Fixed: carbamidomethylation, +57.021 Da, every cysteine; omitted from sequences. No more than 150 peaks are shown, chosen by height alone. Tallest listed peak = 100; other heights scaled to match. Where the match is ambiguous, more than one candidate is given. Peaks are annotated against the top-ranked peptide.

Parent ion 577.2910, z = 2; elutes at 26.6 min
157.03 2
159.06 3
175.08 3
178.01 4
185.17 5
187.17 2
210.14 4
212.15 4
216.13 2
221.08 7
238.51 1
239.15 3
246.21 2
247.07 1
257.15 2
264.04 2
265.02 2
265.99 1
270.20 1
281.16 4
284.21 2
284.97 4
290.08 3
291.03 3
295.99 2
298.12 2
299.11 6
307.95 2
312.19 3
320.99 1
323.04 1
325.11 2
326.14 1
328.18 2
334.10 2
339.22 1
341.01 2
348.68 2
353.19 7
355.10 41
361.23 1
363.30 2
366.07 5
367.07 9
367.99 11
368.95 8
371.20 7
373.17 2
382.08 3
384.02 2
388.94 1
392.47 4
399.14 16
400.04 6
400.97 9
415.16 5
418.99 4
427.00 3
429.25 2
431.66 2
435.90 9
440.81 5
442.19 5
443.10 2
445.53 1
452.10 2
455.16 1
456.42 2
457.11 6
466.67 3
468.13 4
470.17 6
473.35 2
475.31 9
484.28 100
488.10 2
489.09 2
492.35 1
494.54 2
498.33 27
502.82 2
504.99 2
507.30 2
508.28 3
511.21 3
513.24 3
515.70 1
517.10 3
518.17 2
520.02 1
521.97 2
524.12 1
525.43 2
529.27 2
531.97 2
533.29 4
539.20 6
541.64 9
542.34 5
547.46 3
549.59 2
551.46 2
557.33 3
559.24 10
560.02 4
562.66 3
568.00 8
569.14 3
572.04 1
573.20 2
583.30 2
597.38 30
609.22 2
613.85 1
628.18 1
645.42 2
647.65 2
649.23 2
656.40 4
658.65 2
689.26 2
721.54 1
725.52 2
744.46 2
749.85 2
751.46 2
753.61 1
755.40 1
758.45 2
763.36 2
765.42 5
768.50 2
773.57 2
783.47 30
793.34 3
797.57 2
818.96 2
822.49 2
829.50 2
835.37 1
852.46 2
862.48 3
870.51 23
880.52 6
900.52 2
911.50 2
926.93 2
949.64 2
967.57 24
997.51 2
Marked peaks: 175.08 y1, 312.19 y2, 353.19 b4-H2O, 371.20 b4, 399.14 y3, 400.04 y3 isotope, 435.90 y7++, 475.31 y8-H2O++, 484.28 y8++, 498.33 y4, 539.20 b5-H2O, 541.64 y9++, 557.33 b5, 597.38 y5, 656.40 b6, 765.42 y6-H2O, 783.47 y6, 852.46 y7-H2O, 870.51 y7, 967.57 y8
First choice: ADPSWVVSHR (very high, 99%)
PTMs: none; Chemical formula: C51H76N16O15; Theoretical neutral mass: 1152.5676 Da; Bond coverage: 9 of 9; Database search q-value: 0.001

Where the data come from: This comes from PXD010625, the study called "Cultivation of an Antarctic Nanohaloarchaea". Experimental condition: run type: fraction series; organism: Candidatus Nanohaloarchaeum antarcticus with Halorubrum lacusprofundi (enrichment co-culture); material: cells (whole cell protein extract); extract: SDS-PAGE gel slice, in-gel trypsin digest; fraction: gel slice above 315 kDa. Proteolytic enzyme: trypsin. Spectra were acquired on Orbitrap Fusion Lumos. Fragments were measured at unit resolution, so match them within 0.5 m/z.